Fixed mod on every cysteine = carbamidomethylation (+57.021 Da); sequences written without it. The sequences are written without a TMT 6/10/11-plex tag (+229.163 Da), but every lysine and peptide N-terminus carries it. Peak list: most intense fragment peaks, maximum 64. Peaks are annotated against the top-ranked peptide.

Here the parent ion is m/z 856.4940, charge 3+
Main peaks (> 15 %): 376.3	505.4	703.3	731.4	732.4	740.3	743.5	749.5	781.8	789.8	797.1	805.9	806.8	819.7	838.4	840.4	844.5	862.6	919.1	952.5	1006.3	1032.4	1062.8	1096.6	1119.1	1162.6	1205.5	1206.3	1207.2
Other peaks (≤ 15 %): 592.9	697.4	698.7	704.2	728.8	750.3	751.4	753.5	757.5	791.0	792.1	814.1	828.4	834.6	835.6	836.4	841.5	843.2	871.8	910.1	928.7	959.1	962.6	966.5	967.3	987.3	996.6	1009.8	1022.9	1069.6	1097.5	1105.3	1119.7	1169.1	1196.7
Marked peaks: nothing assigned
What it could be: unknown
Measured neutral mass: 2566.460 Da

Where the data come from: This sample is of Homo sapiens origin. The proteins underwent trypsin digestion. The mass spectrometer used was Orbitrap Fusion Lumos, with CID as the fragmentation method. Fragment m/z values are accurate only to about 0.5.